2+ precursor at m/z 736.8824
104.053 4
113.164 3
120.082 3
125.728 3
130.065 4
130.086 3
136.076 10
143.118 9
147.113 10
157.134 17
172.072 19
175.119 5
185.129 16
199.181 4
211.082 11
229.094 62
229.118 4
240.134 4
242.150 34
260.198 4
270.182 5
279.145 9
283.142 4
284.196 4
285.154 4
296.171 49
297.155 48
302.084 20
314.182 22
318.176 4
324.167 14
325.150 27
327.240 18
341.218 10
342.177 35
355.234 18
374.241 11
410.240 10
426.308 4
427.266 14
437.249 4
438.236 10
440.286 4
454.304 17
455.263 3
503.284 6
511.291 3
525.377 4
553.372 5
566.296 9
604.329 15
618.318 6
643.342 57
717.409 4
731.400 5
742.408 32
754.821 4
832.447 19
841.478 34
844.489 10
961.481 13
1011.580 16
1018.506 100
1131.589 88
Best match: GNGIIGEDITENLK (confidence 99%)
Chemical formula: C62H105N17O24 | Theoretical neutral mass: 1471.7518 Da | Share of listed intensity explained: 51% | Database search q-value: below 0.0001 | Organism: Liquorilactobacillus hordei
Interpreted peaks:
130.09 → y1-NH3
147.11 → y1
172.07 → b2
211.08 → b3-H2O
229.09 → b3
229.12 → int(DI)
260.20 → y2
284.20 → int(GII)
285.15 → int(NGI)
314.18 → a4
324.17 → b4-H2O
325.15 → b4-NH3
341.22 → int(GIIG)
342.18 → b4
374.24 → y3
427.27 → a5
437.25 → b5-H2O
438.24 → b5-NH3
455.26 → b5
503.28 → y4
566.30 → y10²⁺
604.33 → y5
717.41 → y6
832.45 → y7
961.48 → y8
1018.51 → y9
1131.59 → y10

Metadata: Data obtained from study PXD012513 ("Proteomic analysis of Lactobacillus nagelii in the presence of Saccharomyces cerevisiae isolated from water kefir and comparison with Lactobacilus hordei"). Recorded for this sample: organism: Liquorilactobacillus hordei; strain: TMW 1.1822; material: whole culture cells; treatment: none (single culture); time: 10 hour; medium: water kefir medium. Protease for the digest: trypsin. Instrument = Q Exactive HF; fragmentation = HCD.